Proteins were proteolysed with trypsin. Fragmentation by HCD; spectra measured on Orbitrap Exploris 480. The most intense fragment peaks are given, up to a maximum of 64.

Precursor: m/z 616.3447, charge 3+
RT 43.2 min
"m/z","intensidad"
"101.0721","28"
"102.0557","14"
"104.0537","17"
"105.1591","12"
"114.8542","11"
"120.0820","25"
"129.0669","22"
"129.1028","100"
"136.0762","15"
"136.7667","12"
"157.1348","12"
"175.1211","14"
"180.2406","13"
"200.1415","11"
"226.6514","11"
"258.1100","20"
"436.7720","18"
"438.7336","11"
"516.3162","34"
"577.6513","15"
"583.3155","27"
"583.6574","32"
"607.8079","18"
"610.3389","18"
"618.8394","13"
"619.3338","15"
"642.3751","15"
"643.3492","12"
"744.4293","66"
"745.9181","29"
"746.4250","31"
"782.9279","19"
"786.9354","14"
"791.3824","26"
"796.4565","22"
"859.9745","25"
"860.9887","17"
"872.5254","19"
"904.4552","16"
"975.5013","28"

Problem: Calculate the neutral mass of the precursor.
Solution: Subtract 1.00728 from the m/z and multiply the result by 3: 1846.012 Da.

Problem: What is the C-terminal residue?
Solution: V, that is, valine.

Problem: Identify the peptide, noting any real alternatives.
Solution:
* GAEVYRDLAKEVLERV 99%

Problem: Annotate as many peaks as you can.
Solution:
y6 744.4293
y4 516.3162
y12^2 isotope 746.4250
y12^2 745.9181
a2 101.0721
b9 975.5013
b7 791.3824
y14^2 859.9745
b2 129.0669
b3 258.1100
y7 872.5254
prec-H2O^3 610.3389
y7^2 436.7720
b11-H2O^2 607.8079
b8 904.4552
Y immonium 136.0762
y13-NH3^2 786.9354
E immonium 102.0557
int(AK) 200.1415

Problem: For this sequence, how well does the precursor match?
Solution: Taking 616.3389 as the calculated m/z, the error equals +9.4 ppm.

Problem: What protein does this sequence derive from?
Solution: Sporulation initiation inhibitor protein Soj (DEACI_0443, A0A8S0WL41), residues 238 to 253.

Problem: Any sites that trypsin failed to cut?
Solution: 3, after R6, K10 and R15.